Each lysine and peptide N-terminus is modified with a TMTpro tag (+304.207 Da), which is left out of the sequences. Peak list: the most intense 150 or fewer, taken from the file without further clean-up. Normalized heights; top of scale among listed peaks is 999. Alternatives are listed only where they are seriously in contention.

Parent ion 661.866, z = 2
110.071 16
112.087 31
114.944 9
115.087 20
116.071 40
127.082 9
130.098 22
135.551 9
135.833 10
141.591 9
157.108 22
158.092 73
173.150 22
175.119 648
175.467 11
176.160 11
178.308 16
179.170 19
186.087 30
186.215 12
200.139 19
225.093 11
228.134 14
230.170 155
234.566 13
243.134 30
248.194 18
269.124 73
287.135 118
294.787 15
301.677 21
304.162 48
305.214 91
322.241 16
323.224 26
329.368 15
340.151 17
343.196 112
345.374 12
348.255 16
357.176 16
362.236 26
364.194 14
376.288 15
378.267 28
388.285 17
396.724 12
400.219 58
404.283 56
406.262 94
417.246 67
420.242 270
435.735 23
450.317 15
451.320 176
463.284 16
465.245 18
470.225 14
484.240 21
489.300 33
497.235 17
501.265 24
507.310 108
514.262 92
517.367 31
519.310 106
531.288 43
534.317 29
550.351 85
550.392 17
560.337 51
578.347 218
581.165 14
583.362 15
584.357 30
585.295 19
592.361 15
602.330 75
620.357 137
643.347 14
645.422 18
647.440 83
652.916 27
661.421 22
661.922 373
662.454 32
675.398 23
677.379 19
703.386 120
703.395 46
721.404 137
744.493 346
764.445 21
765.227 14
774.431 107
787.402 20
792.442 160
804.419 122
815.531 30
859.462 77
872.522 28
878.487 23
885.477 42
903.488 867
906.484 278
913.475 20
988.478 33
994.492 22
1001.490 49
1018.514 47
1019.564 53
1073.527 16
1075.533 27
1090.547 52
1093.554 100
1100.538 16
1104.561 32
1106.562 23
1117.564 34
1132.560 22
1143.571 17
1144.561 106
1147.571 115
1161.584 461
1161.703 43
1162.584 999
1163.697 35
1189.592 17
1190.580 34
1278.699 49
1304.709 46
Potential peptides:
1. DVTTANLER [secure]
Mods: only the fixed ones
Chemical formula: C49[13C]7H96N14[15N]2O20
Explained intensity: 41%
Backbone bonds with an ion: 8 of 8
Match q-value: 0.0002
Source protein: Rap guanine nucleotide exchange factor 3 (Rapgef3, Q8VCC8)
Organism: Mus musculus
What each peak is: imm R-NH3 112.087, y1-H2O 157.108, y1-NH3 158.092, y1 175.119, internal AN 186.087, internal NL-CO 200.139, internal NL 228.134, internal LE 243.134, y2-NH3 287.135, y2 304.162, intact tag 305.214, internal NLE 357.176, y3-NH3 400.219, y3 417.246, b1 420.242, y4-NH3 514.262, b2 519.310, y4 531.288, y5-NH3 585.295, a3 592.361, y5 602.330, b3 620.357, b4-H2O 703.395, b4 721.404, a5 764.445, b5-H2O 774.431, b5 792.442, y7 804.419, a6 878.487, y8-H2O 885.477, y8 903.488, b6 906.484, b7 1019.564

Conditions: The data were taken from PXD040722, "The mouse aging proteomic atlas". Source organism: Mus musculus. The sample: strain: C57BL/6J; genotype: wild type; mixed in run: ages 6, 15, 24 and 30 months. Protease for the digest: trypsin. The spectra were recorded on Orbitrap Fusion Lumos.